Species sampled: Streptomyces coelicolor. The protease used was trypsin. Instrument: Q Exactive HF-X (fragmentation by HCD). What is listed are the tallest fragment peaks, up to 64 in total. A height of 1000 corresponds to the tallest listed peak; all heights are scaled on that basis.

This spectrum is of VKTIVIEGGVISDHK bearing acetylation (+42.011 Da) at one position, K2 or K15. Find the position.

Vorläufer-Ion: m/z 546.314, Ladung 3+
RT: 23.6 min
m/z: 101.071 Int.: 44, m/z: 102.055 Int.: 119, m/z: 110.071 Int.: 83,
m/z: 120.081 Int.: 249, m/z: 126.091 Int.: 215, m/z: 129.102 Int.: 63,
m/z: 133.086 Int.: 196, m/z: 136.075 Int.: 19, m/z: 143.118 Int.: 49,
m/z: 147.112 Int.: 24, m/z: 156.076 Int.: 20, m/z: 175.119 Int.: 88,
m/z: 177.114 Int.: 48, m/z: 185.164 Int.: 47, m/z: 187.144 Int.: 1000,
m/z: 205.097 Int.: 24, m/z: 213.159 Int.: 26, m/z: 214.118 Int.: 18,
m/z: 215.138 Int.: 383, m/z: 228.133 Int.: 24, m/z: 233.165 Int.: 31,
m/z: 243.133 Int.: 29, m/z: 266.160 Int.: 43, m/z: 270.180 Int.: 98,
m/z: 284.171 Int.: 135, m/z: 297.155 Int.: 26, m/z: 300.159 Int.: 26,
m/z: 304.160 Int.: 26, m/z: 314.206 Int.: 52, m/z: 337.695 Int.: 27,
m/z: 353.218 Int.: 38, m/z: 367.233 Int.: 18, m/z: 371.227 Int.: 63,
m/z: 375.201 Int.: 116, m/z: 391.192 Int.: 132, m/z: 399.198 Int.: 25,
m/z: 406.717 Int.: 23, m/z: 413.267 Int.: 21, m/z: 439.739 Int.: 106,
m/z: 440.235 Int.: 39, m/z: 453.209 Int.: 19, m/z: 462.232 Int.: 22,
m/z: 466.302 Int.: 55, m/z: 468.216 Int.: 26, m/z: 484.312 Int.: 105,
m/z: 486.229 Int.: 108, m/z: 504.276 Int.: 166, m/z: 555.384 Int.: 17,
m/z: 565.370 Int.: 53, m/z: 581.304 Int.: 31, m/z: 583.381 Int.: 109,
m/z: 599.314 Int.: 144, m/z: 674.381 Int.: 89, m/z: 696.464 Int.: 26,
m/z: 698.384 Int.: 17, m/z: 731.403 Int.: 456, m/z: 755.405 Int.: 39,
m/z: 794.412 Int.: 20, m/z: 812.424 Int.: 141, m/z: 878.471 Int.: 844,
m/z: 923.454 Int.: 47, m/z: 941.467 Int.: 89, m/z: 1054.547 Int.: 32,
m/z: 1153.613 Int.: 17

The modified residue is K2: VK[+42.0106]TIVIEGGVISDHK. The fragment evidence, y2 at 284.171, y5 at 599.314 and y8 at 812.424, agrees with K2 but not with K15.

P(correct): 98%
Interpreted peaks:
* 147.112 = y1
* 284.171 = y2
* 399.198 = y3
* 486.229 = y4
* 599.314 = y5
* 300.159 = y5++
* 698.384 = y6
* 755.405 = y7
* 812.424 = y8
* 406.717 = y8++
* 941.467 = y9
* 1054.547 = y10
* 1153.613 = y11
* 270.180 = b2
* 371.227 = b3
* 484.312 = b4
* 583.381 = b5
* 696.464 = b6
* 129.102 = y1-H2O
* 266.160 = y2-H2O
* 468.216 = y4-H2O
* 581.304 = y5-H2O
* 794.412 = y8-H2O
* 923.454 = y9-H2O
* 462.232 = y9-H2O++
* 353.218 = b3-H2O
* 177.114 = b3-H2O++
* 466.302 = b4-H2O
* 565.370 = b5-H2O
* 555.384 = a5
* 214.118 = int(GGV)
* 314.206 = int(TIV)
* 453.209 = int(ISDH)
* 102.055 = E immonium
* 110.071 = H immonium
* 126.091 = K(ac)-NH3 immonium
* 143.118 = K(ac) immonium